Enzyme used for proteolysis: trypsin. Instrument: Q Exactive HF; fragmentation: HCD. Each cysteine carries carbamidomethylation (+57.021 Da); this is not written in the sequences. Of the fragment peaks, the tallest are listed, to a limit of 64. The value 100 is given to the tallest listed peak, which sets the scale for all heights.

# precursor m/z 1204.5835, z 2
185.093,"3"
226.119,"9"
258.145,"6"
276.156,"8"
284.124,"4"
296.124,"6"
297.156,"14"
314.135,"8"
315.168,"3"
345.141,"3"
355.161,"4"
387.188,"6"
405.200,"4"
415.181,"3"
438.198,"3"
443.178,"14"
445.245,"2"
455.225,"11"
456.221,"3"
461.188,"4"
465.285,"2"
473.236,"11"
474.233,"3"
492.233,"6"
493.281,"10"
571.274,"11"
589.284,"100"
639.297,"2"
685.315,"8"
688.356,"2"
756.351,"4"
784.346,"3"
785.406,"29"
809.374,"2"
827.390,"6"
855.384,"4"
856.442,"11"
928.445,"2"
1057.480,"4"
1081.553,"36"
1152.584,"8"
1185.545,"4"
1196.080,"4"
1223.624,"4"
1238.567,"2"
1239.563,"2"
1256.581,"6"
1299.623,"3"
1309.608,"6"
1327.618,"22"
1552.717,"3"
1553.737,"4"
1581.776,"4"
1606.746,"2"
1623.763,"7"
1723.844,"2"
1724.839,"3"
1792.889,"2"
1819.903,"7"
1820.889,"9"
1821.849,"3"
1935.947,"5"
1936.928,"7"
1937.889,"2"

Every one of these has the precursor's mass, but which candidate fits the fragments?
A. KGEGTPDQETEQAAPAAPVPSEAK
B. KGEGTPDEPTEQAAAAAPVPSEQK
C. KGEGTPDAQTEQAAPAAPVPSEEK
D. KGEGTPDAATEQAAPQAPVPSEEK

Candidate D, KGEGTPDAATEQAAPQAPVPSEEK. Matching b and y ions: 5 for A, 7 for B, 16 for C and 26 for D.

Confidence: confident
Annotation:
- 185.093: internal PS
- 226.119: internal PQ
- 258.145: y_2-H2O
- 276.156: y_2
- 284.124: internal PDA
- 296.124: internal TPD-H2O
- 297.156: b_3-H2O
- 314.135: internal TPD
- 315.168: b_3
- 345.141: internal GEGT
- 355.161: b_4-NH3
- 387.188: y_3-H2O
- 405.200: y_3
- 443.178: internal PSEE
- 445.245: a_5
- 455.225: b_5-H2O
- 473.236: b_5
- 492.233: y_4
- 493.281: internal PQAPV
- 571.274: y_5-H2O
- 589.284: y_5
- 639.297: internal PVPSEE
- 685.315: b_7
- 688.356: y_6
- 756.351: b_8
- 785.406: y_7
- 809.374: b_9-H2O
- 827.390: b_9
- 856.442: y_8
- 928.445: b_10
- 1057.480: b_11
- 1081.553: y_10
- 1152.584: y_11
- 1185.545: b_12
- 1196.080: parent-NH3++
- 1223.624: y_12
- 1238.567: b_13-H2O
- 1239.563: b_13-NH3
- 1256.581: b_13
- 1299.623: a_14
- 1309.608: b_14-H2O
- 1327.618: b_14
- 1552.717: b_16
- 1581.776: y_15
- 1606.746: b_17-NH3
- 1623.763: b_17
- 1723.844: y_17
- 1724.839: y_17 iso1
- 1819.903: b_19
- 1820.889: y_18-H2O
- 1821.849: y_18-NH3
- 1935.947: y_19